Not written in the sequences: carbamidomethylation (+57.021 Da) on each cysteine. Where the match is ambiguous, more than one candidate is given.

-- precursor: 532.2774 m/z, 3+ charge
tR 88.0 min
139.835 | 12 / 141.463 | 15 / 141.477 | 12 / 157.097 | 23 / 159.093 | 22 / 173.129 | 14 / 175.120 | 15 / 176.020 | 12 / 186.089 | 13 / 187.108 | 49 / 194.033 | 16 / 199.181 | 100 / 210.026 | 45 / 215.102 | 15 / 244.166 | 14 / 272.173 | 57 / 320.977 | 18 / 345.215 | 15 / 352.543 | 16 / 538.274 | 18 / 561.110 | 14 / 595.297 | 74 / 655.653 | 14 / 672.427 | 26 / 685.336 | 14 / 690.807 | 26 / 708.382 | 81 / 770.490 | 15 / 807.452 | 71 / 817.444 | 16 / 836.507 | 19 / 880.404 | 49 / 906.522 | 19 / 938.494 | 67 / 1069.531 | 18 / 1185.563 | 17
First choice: LINANMMVLGHEPR (prob. 0.99)
Calculated mass: 1593.8120 Da
Protein's organism: Homo sapiens
Precursor neutral mass: 1593.810 Da
Residues whose order the peaks leave open: L1-N5, H11-E12
Peaks accounted for:
139.835 | 12 unknown / 141.463 | 15 unknown / 141.477 | 12 unknown / 157.097 | 23 unknown / 159.093 | 22 unknown / 173.129 | 14 unknown / 175.120 | 15 y1 / 176.020 | 12 unknown / 186.089 | 13 int. NA / 187.108 | 49 unknown / 194.033 | 16 unknown / 199.181 | 100 a2 / 210.026 | 45 unknown / 215.102 | 15 unknown / 244.166 | 14 unknown / 272.173 | 57 y2 / 320.977 | 18 unknown / 345.215 | 15 unknown / 352.543 | 16 unknown / 538.274 | 18 y4 / 561.110 | 14 unknown / 595.297 | 74 y5 / 655.653 | 14 unknown / 672.427 | 26 unknown / 685.336 | 14 unknown / 690.807 | 26 unknown / 708.382 | 81 y6 / 770.490 | 15 unknown / 807.452 | 71 y7 / 817.444 | 16 unknown / 836.507 | 19 unknown / 880.404 | 49 unknown / 906.522 | 19 unknown / 938.494 | 67 y8 / 1069.531 | 18 y9 / 1185.563 | 17 unknown

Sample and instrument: Sample: Homo sapiens. Conditions of this sample: strain: Huh7.5; material: hepatoma cells; treatment: transfected with eYFP-ATZ; extract: GFP-Trap pull-down of eYFP-ATZ. Proteolytic enzyme: trypsin. Method used for fragmentation: HCD.